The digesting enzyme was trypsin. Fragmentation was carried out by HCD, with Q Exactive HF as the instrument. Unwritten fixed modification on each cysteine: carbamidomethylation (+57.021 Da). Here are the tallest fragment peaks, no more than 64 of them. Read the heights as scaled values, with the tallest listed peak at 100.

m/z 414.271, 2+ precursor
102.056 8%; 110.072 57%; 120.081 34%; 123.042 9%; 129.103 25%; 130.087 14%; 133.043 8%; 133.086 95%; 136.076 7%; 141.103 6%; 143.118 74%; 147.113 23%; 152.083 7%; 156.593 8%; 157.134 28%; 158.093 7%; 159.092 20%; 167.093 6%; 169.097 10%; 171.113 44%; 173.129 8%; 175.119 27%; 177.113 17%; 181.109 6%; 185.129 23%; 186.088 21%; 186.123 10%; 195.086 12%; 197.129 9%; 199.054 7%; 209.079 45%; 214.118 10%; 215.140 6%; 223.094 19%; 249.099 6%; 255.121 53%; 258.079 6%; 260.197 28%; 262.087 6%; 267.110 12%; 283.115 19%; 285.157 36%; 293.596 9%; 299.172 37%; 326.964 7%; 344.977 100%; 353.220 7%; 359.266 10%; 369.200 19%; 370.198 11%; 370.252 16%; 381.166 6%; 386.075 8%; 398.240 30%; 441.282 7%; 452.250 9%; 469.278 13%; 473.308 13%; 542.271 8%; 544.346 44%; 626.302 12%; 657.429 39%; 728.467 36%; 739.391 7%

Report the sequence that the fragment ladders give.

The precursor sits at m/z 414.271 with charge 2+, so the neutral mass is 826.527 Da.

y series from the C-terminal end, starting value H2O + H+ (19.018):
y1 147.113: +128.095 = K
y2 260.197: +113.084 = L/I
y3 359.266: +99.069 = V
y4 473.308: +114.042 = N
y5 544.346: +71.038 = A
y6 657.429: +113.083 = L/I
y7 728.467: +71.038 = A
End of the y ladder to MH+: 99.07 = V

b ions read from the N-terminal end; the starting point is a proton (1.007):
b2 171.113: +170.106 = a gap consistent with A + V, or G + L/I
b ion 469.278: +298.165 = an unassigned stretch
Remaining mass between the last b ion and MH+ - H2O: 340.25 = an unassigned stretch

Peptide matched to the spectrum: VAIANVLK, computed mass 826.528 Da. The mass differences alone cannot distinguish L from I.

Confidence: 0.99
Fragment assignments: a2 (143.118), y5 (544.346), b2 (171.113), y6 (657.429), internal-IAN (299.172), y7 (728.467), internal-ANV (285.157), internal-IANV (398.240), y2 (260.197), y1-H2O (129.103), y1 (147.113), y1-NH3 (130.087), b5 (469.278), y4 (473.308), y3 (359.266), b5-NH3 (452.250), a5 (441.282)